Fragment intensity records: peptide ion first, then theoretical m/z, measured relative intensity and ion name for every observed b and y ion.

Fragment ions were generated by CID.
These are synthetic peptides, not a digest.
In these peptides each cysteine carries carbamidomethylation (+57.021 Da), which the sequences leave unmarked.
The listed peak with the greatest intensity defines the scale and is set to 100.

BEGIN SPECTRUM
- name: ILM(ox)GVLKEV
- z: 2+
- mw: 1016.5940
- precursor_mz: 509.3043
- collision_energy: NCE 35
"m/z","Int.","Annotation"
"227.175","25","b_2+"
"247.129","11","y_2+"
"294.192","1","y_5++"
"374.211","13","b_3+"
"375.224","39","y_3+"
"386.243","2","b_7++"
"396.220","40","y_7++"
"431.232","5","b_4+"
"450.765","100","b_8++"
"452.762","24","y_8++"
"488.308","44","y_4+"
"530.301","35","b_5+"
"587.376","6","y_5+"
"643.385","44","b_6+"
"644.398","72","y_6+"
"771.480","29","b_7+"
"791.433","93","y_7+"
"900.522","40","b_8+"
"904.517","6","y_8+"
END SPECTRUM

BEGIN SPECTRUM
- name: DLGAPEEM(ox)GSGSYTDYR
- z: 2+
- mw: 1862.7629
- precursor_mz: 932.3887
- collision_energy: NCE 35
"m/z","Int.","Annotation"
"286.140","3","b_3+"
"338.182","9","y_2+"
"357.177","4","b_4+"
"453.209","2","y_3+"
"454.230","1","b_5+"
"474.707","1","y_8++"
"503.217","1","y_9++"
"554.257","4","y_4+"
"583.272","1","b_6+"
"641.256","1","y_11++"
"705.778","1","y_12++"
"712.315","2","b_7+"
"717.320","3","y_5+"
"754.304","100","y_13++"
"789.822","9","y_14++"
"804.352","2","y_6+"
"818.333","19","y_15++"
"859.350","3","b_8+"
"861.374","5","y_7+"
"874.875","2","y_16++"
"916.372","1","b_9+"
"948.406","2","y_8+"
"1003.404","1","b_10+"
"1005.427","8","y_9+"
"1060.425","1","b_11+"
"1147.457","2","b_12+"
"1152.463","6","y_10+"
"1281.505","4","y_11+"
"1310.521","2","b_13+"
"1410.548","1","y_12+"
"1411.568","2","b_14+"
"1507.601","20","y_13+"
"1526.595","4","b_15+"
"1578.638","1","y_14+"
"1635.659","1","y_15+"
"1689.658","1","b_16+"
END SPECTRUM

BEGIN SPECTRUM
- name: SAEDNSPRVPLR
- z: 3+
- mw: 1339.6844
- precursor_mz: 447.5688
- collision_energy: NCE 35
"m/z","Int.","Annotation"
"159.076","6","b_2+"
"175.119","1","y_1+"
"193.132","1","y_3++"
"242.666","1","y_4++"
"288.119","1","b_3+"
"288.203","1","y_2+"
"320.716","1","y_5++"
"369.243","2","y_6++"
"385.256","1","y_3+"
"403.146","1","b_4+"
"412.759","2","y_7++"
"429.191","1","b_8++"
"469.780","4","y_8++"
"478.725","1","b_9++"
"484.324","1","y_4+"
"517.189","1","b_5+"
"527.252","15","b_10++"
"527.294","15","y_9++"
"583.794","3","b_11++"
"591.815","100","y_10++"
"604.221","1","b_6+"
"627.333","3","y_11++"
"640.425","1","y_5+"
END SPECTRUM

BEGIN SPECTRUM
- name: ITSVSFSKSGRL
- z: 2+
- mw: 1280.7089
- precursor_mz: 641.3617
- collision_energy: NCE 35
"m/z","Int.","Annotation"
"215.139","3","b_2+"
"288.203","1","y_2+"
"302.171","1","b_3+"
"324.195","1","y_6++"
"345.224","4","y_3+"
"397.730","1","y_7++"
"401.239","1","b_4+"
"432.257","20","y_4+"
"441.246","9","y_8++"
"469.253","1","b_9++"
"488.271","2","b_5+"
"490.780","12","y_9++"
"534.296","68","y_10++"
"560.352","12","y_5+"
"575.814","23","b_11++"
"584.820","100","y_11++"
"635.340","1","b_6+"
"647.383","18","y_6+"
"722.372","1","b_7+"
"794.452","24","y_7+"
"850.467","2","b_8+"
"881.484","57","y_8+"
"937.499","3","b_9+"
"980.552","7","y_9+"
"994.520","1","b_10+"
"1067.584","19","y_10+"
"1150.621","1","b_11+"
"1168.632","2","y_11+"
END SPECTRUM